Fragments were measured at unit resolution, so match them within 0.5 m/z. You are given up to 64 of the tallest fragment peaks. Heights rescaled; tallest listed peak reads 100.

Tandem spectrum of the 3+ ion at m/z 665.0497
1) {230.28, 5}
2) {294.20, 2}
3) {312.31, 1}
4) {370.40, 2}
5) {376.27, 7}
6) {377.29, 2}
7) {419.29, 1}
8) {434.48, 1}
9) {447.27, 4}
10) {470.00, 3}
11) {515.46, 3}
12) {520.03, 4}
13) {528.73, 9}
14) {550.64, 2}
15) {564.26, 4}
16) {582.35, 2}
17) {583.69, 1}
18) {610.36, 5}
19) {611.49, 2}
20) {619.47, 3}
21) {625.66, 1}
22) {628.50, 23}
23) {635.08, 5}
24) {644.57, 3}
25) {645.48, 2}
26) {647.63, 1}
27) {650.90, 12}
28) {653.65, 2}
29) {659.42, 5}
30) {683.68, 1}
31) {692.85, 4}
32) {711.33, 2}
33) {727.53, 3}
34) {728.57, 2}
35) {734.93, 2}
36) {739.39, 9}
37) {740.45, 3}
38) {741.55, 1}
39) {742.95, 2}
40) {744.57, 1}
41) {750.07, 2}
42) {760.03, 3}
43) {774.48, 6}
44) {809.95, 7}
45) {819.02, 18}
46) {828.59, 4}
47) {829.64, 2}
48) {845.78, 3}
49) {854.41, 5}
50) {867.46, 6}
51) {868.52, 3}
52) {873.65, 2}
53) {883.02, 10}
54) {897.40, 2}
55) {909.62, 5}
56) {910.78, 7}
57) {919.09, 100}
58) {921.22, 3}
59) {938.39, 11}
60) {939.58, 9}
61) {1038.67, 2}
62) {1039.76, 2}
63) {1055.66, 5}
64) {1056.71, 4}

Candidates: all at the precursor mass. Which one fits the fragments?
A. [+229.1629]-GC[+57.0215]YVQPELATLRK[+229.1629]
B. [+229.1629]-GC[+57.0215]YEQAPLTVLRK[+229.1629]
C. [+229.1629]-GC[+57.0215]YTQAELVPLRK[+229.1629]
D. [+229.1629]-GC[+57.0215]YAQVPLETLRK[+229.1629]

Option B. Matched b and y ions: 6 for A, 14 for B, 10 for C and 6 for D.

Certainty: 99%
Fragment matches:
y1 +K[+229.1629]: 376.27
y7: 1055.66
y7^2: 528.73
b2 +[+229.1629]-GC[+57.0215]: 447.27
b3 +Y: 610.36
b4 +E: 739.39
b5 +Q: 867.46
b6 +A: 938.39
y2-NH3: 515.46
y4-NH3: 727.53
y5-NH3: 828.59
y1+i: 377.29
b3+i: 611.49
y4-NH3+i: 728.57
b4+i: 740.45
y5-NH3+i: 829.64
b5+i: 868.52
y7+i: 1056.71